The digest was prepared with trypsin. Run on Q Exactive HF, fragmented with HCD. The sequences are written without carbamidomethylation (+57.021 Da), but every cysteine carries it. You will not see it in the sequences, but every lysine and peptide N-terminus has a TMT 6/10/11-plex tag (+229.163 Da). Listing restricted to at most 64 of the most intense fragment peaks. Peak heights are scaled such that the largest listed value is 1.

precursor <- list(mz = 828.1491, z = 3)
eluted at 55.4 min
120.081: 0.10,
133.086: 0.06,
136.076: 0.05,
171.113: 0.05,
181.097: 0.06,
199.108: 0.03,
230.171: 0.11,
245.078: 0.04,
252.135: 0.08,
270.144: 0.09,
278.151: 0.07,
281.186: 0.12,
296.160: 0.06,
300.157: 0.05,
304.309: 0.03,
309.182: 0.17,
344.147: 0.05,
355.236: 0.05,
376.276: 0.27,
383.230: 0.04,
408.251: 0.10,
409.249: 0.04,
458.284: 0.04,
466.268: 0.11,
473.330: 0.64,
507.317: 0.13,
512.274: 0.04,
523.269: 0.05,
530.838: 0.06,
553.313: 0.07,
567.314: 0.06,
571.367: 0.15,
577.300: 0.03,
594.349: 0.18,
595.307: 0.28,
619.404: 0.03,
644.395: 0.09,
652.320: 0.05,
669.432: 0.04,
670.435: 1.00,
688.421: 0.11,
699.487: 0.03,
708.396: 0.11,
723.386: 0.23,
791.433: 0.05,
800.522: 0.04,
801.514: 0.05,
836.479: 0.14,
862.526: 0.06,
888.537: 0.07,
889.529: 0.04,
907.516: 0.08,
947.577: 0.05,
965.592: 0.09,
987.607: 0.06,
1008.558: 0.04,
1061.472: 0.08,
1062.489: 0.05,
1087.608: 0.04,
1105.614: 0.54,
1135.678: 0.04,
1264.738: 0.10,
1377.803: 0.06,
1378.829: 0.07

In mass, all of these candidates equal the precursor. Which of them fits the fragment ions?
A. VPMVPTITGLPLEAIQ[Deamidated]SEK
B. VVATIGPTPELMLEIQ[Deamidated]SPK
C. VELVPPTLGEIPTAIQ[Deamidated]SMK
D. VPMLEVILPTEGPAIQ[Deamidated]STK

Option C.

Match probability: 0.99
Identified fragments: internal-LG = 171.113; internal-PT-H2O = 181.097; internal-PT = 199.108; intact tag = 230.171; internal-PTA-H2O = 252.135; internal-PTA = 270.144; internal-PPT-H2O = 278.151; internal-PPT = 296.160; internal-LGE = 300.157; y1 = 376.276; internal-IPTA = 383.230; internal-PPTL = 409.249; b2 = 458.284; internal-PPTLG = 466.268; y2 = 507.317; internal-PTAIQ[Deamidated] = 512.274; y8 2+ = 553.313; b3 = 571.367; y3 = 594.349; internal-PPTLGE = 595.307; b4 = 670.435; y4 = 723.386; y5 = 836.479; y6 = 907.516; b7-H2O = 947.577; b7 = 965.592; y7 = 1008.558; y8-H2O = 1087.608; y8 = 1105.614; b9 = 1135.678; b10 = 1264.738; b11 = 1377.803